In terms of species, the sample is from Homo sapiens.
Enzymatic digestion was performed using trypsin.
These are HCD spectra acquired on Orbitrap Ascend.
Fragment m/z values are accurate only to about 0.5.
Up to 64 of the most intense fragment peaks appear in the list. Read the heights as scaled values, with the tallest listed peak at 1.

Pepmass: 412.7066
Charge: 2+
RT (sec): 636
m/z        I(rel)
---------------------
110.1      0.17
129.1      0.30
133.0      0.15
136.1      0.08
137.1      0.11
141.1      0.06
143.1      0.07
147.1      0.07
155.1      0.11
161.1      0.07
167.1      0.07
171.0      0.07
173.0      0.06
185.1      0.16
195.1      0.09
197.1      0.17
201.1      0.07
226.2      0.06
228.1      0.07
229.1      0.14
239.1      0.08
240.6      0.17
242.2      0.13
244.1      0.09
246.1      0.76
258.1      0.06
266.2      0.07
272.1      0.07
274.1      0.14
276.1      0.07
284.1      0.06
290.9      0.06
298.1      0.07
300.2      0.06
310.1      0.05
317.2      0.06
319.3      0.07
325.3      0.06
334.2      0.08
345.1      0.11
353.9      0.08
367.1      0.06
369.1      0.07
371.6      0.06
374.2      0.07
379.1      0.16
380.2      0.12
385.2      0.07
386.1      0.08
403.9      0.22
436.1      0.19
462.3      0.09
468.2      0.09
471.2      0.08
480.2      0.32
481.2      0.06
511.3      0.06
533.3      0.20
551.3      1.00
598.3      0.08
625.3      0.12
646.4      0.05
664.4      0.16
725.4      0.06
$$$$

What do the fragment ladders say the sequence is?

The precursor appears at m/z 412.7066 with charge 2+; its neutral mass is 823.399 Da.

y series, C-terminal residue first, counted from water plus a proton (19.018):
y(n) 185.1: +166.1 = an unassigned stretch
y(n) 242.2: +57.1 = G
y(n) 379.1: +136.9 = H
y(n) 480.2: +101.1 = T
y(n) 551.3: +71.1 = A
y(n) 664.4: +113.1 = L/I
From the final y ion to the whole peptide (MH+): 160.0 = C(+57.02)

In the b series, reading runs from the N-terminus and begins at a proton (1.007):
b2 274.1: +273.1 = possibly C(+57.02) + L/I, or S + W
b3 345.1: +71.0 = A

Partial sequence: C[Carbamidomethyl]LATHG[gap 166.1]. L is written for L/I.

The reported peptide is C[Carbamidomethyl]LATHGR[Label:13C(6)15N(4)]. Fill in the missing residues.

Gap 166.1 -> R[Label:13C(6)15N(4)] (166.109)
Its calculated mass is 823.400 Da, and the precursor gives 823.399.

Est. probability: 99%
Peaks accounted for: 185.1 -> y1 +R[Label:13C(6)15N(4)]; 242.2 -> y2 +G; 379.1 -> y3 +H; 480.2 -> y4 +T; 240.6 -> y4^2; 551.3 -> y5 +A; 276.1 -> y5^2; 664.4 -> y6 +L; 274.1 -> b2 +C[Carbamidomethyl]L; 345.1 -> b3 +A; 167.1 -> y1-H2O; 462.3 -> y4-H2O; 533.3 -> y5-H2O; 646.4 -> y6-H2O; 133.0 -> a1; 246.1 -> a2; 317.2 -> a3; 403.9 -> precursor-H2O^2; 110.1 -> immonium H; 481.2 -> y4 13C